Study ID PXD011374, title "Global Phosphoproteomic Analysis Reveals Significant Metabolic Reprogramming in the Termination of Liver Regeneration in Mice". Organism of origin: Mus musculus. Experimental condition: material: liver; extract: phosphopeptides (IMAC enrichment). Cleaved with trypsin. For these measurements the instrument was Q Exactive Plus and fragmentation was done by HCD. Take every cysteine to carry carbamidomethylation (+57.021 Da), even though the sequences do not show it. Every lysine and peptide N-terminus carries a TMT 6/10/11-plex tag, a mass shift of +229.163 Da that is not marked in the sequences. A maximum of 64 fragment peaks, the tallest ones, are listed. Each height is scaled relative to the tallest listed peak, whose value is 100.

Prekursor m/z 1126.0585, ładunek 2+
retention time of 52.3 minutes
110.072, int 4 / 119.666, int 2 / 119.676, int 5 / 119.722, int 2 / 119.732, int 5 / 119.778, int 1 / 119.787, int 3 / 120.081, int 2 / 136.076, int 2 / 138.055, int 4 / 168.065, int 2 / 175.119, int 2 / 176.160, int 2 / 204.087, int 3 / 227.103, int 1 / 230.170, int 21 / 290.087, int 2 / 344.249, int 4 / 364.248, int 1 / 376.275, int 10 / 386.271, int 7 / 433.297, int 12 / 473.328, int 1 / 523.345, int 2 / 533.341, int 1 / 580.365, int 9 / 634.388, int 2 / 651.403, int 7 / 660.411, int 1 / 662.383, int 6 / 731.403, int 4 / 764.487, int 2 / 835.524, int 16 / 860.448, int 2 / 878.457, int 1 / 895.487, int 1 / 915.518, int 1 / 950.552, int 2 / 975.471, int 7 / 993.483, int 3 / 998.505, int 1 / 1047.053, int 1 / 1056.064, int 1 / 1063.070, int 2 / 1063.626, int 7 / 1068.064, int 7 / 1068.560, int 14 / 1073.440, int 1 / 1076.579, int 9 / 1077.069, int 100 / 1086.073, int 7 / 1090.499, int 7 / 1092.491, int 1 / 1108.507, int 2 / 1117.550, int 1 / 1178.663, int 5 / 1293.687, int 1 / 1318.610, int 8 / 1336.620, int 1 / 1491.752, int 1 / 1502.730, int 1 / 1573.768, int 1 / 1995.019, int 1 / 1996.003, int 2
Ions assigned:
376.28 → y1
433.30 → y2
580.37 → y3
651.40 → y4
764.49 → y5
835.52 → y6
950.55 → y7
1063.63 → y8
1178.66 → y9
1293.69 → y10
386.27 → b1
533.34 → b2
662.38 → b3
1073.44 → b6
1491.75 → y12-H3PO4
731.40 → b4-H3PO4
860.45 → b5-H3PO4
975.47 → b6-H3PO4
1090.50 → b7-H3PO4
1318.61 → b9-H3PO4
1502.73 → b11-H3PO4
1573.77 → b12-H3PO4
634.39 → a3
1077.07 → prec-H3PO4^2
1117.55 → prec-NH3^2
120.08 → imm F
230.17 → whole tag
ID: RFES[Phospho]EDDIDALAFGK (99%)
Molecular formula: C91[13C]8H154N21[15N]2O34P
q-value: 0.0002
Protein: Stabilin-2 (Stab2, Q8R4U0)
Protein's organism: Mus musculus
Order not fixed by the main ion series: S4-E5